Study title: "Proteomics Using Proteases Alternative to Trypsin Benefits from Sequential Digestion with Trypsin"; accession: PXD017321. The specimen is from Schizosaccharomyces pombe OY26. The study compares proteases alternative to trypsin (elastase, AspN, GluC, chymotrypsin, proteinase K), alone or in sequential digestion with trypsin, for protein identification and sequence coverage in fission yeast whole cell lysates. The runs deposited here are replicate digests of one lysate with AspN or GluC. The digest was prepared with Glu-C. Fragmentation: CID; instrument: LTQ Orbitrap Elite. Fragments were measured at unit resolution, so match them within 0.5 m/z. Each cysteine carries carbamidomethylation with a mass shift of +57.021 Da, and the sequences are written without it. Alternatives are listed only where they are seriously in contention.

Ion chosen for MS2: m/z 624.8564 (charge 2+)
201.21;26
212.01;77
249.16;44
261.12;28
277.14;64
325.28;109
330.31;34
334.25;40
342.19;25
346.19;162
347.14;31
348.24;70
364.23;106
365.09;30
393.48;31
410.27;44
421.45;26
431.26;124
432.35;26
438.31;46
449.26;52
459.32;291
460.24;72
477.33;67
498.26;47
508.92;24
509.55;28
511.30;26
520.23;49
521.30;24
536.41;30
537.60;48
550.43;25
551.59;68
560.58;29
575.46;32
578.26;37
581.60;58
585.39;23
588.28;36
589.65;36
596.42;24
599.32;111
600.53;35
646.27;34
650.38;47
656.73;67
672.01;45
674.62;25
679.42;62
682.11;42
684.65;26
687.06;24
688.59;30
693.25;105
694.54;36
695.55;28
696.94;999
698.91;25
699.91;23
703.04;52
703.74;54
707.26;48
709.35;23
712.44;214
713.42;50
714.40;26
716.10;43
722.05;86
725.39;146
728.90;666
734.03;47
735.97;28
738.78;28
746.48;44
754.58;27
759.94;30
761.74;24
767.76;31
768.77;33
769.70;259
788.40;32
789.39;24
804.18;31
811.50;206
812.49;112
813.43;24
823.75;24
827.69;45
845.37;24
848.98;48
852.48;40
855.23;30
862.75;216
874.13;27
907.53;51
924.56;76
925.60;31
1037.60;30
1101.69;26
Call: PNLLVLTRHGE (99%)
Modifications: none
Theoretical neutral mass: 1247.6986 Da
Precursor mass error: -0.3 ppm
Share of listed intensity explained: 17%
Bond coverage: 8 of 10
From protein: Phosphoglycerate mutase (gpm1, P36623)
Position in protein: 7-17
Species: Schizosaccharomyces pombe
Observed mass: 1247.698 Da
Peptide ends: one end was not made by the enzyme
Order not shown by the fragments: P1-N2, H9-G10
Fragment ions:
342.19	y3
498.26	y4
599.32	y5
712.44	y6
811.50	y7
924.56	y8
1037.60	y9
325.28	b3
438.31	b4
650.38	b6
1101.69	b10
410.27	a4
713.42	y6 isotope
812.49	y7 isotope
925.60	y8 isotope